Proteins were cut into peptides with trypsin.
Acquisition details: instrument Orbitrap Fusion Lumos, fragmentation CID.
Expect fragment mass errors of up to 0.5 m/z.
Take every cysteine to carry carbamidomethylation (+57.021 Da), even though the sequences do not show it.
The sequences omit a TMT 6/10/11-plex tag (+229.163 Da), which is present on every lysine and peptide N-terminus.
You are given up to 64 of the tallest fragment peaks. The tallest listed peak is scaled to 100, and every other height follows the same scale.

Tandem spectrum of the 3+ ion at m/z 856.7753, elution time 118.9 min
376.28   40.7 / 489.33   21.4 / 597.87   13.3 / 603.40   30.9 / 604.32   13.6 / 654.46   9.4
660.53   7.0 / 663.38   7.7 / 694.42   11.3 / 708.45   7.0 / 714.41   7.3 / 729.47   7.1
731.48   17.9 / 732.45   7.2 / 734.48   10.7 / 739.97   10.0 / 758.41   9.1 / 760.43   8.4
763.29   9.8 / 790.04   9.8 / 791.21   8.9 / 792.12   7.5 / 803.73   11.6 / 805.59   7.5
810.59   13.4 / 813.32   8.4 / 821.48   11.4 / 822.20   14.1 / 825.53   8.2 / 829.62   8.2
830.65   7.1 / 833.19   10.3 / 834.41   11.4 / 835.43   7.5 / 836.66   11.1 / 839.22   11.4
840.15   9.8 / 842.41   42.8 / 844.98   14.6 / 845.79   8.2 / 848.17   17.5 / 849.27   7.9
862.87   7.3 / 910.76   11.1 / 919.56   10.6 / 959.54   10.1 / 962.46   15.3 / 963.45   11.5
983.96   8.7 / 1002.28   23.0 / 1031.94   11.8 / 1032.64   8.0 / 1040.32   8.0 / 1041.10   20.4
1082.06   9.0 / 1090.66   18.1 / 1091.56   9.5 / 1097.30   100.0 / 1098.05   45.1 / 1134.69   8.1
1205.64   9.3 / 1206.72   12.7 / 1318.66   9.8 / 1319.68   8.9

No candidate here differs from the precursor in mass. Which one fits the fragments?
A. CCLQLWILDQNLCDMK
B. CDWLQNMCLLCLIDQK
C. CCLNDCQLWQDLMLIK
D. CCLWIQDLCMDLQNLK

D. The b and y ions that match come to 6 for A, 4 for B, 5 for C and 14 for D.

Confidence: 99%
Interpreted peaks: y1 = 376.28, y2 = 489.33, y3 = 603.40, y3 13C = 604.32, b3 = 663.38, y4-NH3 = 714.41, y4 = 731.48, y4 13C = 732.45, b9++ or y10++ = 739.97, b10++ = 805.59, b11++ = 862.87, b12++ = 919.56, y6 = 959.54, b5 = 962.46, b5 13C = 963.45, y7 = 1090.66, y7 13C = 1091.56, b15++ = 1097.30, b7 = 1205.64, b8 = 1318.66, b8 13C = 1319.68